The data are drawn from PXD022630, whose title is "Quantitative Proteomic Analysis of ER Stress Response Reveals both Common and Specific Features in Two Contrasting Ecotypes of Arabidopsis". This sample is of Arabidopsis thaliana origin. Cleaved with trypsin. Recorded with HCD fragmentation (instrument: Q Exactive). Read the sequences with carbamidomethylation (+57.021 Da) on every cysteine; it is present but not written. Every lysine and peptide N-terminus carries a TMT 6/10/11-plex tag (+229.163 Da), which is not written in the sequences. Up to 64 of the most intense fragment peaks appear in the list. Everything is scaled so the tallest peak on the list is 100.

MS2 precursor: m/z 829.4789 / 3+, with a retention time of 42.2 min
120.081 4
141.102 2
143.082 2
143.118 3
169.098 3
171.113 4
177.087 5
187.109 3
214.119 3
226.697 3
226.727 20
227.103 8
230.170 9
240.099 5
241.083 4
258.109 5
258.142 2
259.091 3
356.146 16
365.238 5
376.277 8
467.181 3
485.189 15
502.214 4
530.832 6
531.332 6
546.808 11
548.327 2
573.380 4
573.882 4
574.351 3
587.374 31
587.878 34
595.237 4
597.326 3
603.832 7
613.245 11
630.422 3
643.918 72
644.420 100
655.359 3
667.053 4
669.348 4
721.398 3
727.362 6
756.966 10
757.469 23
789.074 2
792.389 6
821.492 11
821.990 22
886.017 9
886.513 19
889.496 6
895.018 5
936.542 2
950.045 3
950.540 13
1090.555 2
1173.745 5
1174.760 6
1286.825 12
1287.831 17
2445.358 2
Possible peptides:
* KLVCTLLPEEEQVAAAVSA (90%)
Mods: only the fixed ones | Calculated mass: 2485.3868 Da | Explained intensity: 67% | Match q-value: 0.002 | Order not fixed by the main ion series: K1-T5, P8-E9, V13-V17, S18-A19
Peak annotations: 177.09 = y2; 214.12 = internal AAA; 230.17 = cleaved tag; 258.14 = y3-H2O; 356.15 = internal PEE; 485.19 = internal PEEE; 530.83 = b5(2+); 531.33 = b5(2+) isotope; 587.37 = b6(2+); 587.88 = b6(2+) isotope; 613.25 = internal PEEEQ; 643.92 = b7(2+); 644.42 = b7(2+) isotope; 756.97 = b9(2+); 821.49 = b10(2+); 821.99 = b10(2+) isotope; 886.02 = b11(2+); 886.51 = b11(2+) isotope; 950.05 = b12(2+); 1173.75 = b6; 1174.76 = b6 isotope; 1286.83 = b7; 1287.83 = b7 isotope